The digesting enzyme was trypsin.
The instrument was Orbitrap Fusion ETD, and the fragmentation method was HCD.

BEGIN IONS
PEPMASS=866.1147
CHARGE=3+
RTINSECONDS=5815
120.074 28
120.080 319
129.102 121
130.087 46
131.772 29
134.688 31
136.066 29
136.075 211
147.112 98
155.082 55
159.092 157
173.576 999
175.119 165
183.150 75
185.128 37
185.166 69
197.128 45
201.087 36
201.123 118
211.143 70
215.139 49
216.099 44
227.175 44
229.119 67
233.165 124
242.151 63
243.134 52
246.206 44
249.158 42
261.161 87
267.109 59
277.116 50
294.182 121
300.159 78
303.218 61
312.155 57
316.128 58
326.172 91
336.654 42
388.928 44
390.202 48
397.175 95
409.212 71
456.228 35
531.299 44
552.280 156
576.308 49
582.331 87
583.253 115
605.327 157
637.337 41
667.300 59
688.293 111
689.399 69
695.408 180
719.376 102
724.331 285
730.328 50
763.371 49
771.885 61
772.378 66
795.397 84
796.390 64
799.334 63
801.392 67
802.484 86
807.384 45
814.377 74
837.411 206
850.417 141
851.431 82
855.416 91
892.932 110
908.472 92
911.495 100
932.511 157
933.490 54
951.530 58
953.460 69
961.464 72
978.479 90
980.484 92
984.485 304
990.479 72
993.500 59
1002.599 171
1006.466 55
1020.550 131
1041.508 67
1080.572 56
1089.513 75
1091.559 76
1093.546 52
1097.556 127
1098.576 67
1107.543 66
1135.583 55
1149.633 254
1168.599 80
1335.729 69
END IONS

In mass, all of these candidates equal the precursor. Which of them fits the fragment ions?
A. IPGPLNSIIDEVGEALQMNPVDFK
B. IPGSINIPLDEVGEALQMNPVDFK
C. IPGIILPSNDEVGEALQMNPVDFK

Best fit: B

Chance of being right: 99%
What each peak is: immonium F at 120.080, y1-H2O+ at 129.102, y1-NH3+ at 130.087, y1+ at 147.112, a2+ at 183.150, b2+ at 211.143, y2+ at 294.182, internal-PVD at 312.155, internal-PLD at 326.172, y3+ at 409.212, b6+ at 582.331, y5+ at 605.327, b7+ at 695.408, y6+ at 719.376, y15-H2O++ at 837.411, y7+ at 850.417, y8-NH3+ at 961.464, y8+ at 978.479, y9+ at 1091.559, b11+ at 1149.633
Apparently also in the isolation window: LFEYGGFPPESNYLFLGDYVDR (3+), giving y1+ at 175.119, b2+ at 261.161, b3+ at 390.202, y4+ at 552.280, y6+ at 724.331, b7+ at 814.377, y8+ at 984.485